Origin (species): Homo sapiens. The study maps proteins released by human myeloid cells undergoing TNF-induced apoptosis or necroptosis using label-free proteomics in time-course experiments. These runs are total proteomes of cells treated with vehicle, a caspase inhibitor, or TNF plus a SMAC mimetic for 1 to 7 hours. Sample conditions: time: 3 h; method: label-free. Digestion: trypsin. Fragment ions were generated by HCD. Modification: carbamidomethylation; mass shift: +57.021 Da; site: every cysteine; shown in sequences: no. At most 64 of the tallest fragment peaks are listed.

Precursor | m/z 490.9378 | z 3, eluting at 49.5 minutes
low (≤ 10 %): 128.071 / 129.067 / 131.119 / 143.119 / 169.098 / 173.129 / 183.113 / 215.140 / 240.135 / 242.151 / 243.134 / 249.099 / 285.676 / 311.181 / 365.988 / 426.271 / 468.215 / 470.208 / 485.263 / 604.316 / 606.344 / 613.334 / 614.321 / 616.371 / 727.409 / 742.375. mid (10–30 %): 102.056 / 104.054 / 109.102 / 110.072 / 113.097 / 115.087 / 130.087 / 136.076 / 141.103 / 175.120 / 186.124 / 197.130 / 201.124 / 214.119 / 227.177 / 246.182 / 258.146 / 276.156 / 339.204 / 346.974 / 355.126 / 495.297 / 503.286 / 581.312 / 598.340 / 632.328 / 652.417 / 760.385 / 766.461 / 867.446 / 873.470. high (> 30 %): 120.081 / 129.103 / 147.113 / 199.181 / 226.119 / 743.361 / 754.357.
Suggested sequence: MKPQLLQENLEK - 0.99
PTMs: none | Precursor mass error: +0.3 ppm | Matched intensity: 40% | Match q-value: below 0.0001 | From protein: Dedicator of cytokinesis protein 2 (DOCK2, Q92608) | Location: 625-636 | Organism: Homo sapiens | Order taken from the database: M1-K2, P3-Q4, N9-L10
Fragment matches: y1 +K = 147.113 | y2 +E = 276.156 | y4 +NL = 503.286 | y5 +E = 632.328 | y6 +Q = 760.385 | y7 +L = 873.470 | y10(2+) +PQL = 606.344 | b4(2+) = 243.134 | b5 +L = 598.340 | y1-H2O = 129.103 | y1-NH3 = 130.087 | y2-H2O = 258.146 | y5-H2O = 614.321 | y6-H2O = 742.375 | y6-NH3 = 743.361 | b5-NH3 = 581.312 | int PQL = 339.204 | immonium E = 102.056 | immonium M = 104.054